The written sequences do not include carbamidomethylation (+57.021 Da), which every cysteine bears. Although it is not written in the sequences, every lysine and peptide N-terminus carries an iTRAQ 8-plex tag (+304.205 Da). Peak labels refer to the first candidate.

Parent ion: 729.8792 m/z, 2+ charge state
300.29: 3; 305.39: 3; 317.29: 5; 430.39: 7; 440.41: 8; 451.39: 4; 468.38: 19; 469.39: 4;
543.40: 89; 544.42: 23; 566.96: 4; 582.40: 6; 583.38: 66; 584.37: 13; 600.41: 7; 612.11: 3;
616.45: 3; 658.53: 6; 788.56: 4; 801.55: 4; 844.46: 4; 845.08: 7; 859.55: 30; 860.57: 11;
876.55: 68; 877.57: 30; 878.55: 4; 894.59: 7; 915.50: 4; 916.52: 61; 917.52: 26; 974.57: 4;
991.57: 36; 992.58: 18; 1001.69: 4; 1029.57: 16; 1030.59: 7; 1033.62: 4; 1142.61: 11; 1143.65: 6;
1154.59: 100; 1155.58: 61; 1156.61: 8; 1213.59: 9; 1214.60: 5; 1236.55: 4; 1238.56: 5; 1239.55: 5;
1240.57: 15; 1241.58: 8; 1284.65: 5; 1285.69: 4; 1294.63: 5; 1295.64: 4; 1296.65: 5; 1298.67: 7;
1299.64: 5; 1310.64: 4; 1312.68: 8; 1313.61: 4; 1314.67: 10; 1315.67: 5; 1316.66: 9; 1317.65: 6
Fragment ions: y5+ 543.40, y7+ 876.55, b2+ 583.38, b4+ 916.52, y8+ 991.57, y7-NH3+ 859.55, y7+ 13C 877.57, b4+ 13C 917.52, y5+ 13C 544.42, b1+ 468.38, y8+ 13C 992.58, b5+ 1029.57, b2+ 13C 584.37, y7-NH3+ 13C 860.57, b6+ 1142.61, b7+ 1213.59, a1+ 440.41, y4+ 430.39, b5+ 13C 1030.59, y6+ 658.53, b6+ 13C 1143.65, b7+ 13C 1214.60, b8+ 1284.65, y3+ 317.29, b8+ 13C 1285.69, b3+ 801.55, y8-NH3+ 974.57, b1+ 13C 469.39, y3-NH3+ 300.29
Assignment: YDW[+31.9898]DLLAAR
ID confidence: good, 90%
Other possibilities: none
Modifications: dioxidation on W3; Molecular formula: C59[13C]7H99N16[15N]O20; Mass error: -1.3 ppm; Share of listed intensity explained: 63%; Observed mass: 1457.744 Da; Order not shown by the fragments: none

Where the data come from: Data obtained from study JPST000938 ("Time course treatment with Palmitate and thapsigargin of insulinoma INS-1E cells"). Biological source: Rattus rattus. Recorded for this sample: material: INS-1E insulinoma cells; strain: INS-1E. Protease used: trypsin. Precursors were fragmented using CID; instrument: LTQ Orbitrap Velos. The fragment scans are low resolution (about ±0.5 m/z).